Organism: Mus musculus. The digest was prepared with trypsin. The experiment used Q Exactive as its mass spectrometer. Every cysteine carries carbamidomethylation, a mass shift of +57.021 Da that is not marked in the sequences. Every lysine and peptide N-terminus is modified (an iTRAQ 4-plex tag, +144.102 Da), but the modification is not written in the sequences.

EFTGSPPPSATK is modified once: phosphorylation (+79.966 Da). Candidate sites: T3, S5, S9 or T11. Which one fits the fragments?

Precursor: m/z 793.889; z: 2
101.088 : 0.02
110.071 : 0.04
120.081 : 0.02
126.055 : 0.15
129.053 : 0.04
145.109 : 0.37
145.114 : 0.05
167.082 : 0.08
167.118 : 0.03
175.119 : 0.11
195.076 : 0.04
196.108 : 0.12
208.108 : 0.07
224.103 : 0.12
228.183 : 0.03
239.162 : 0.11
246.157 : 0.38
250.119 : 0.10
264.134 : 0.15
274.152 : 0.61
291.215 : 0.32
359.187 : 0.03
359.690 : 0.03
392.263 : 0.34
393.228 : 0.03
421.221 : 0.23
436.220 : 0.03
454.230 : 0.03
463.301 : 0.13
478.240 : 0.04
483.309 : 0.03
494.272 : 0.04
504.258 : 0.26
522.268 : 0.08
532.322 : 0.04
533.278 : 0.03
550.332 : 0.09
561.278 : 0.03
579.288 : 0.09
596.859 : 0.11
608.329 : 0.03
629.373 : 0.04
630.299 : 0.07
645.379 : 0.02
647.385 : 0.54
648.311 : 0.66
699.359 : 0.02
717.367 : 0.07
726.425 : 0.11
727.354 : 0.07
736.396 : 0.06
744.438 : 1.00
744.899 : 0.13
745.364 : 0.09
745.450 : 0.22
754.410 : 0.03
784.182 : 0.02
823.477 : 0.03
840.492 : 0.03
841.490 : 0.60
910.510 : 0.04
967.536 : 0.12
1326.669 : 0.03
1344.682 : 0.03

Looking at b3 at 522.268 and b4 at 579.288, the match is with S5, not with T3. For y5 at 647.385, y6 at 744.438 and y7 at 841.490, S5 gives a match and placement on S9 gives none. The ions y5 at 647.385, y6 at 744.438 and y7 at 841.490 fit S5 and not T11. Answer: S5 (EFTGS(ph)PPPSATK).

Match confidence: confident
Interpreted peaks:
m/z 120.081: F immonium
m/z 145.109: intact tag
m/z 246.157: a1
m/z 274.152: b1
m/z 291.215: y1
m/z 392.263: y2
m/z 393.228: a2
m/z 421.221: b2
m/z 454.230: PPSAT internal
m/z 463.301: y3
m/z 494.272: a3
m/z 504.258: b3-H2O
m/z 522.268: b3
m/z 532.322: y4-H2O
m/z 550.332: y4
m/z 561.278: b4-H2O
m/z 579.288: b4
m/z 608.329: y11-H3PO4²⁺
m/z 629.373: y5-H2O
m/z 647.385: y5
m/z 648.311: b5-H3PO4
m/z 726.425: y6-H2O
m/z 744.438: y6
m/z 744.899: prec-H3PO4²⁺
m/z 745.364: b6-H3PO4
m/z 823.477: y7-H2O
m/z 841.490: y7
m/z 910.510: y8-H3PO4
m/z 967.536: y9-H3PO4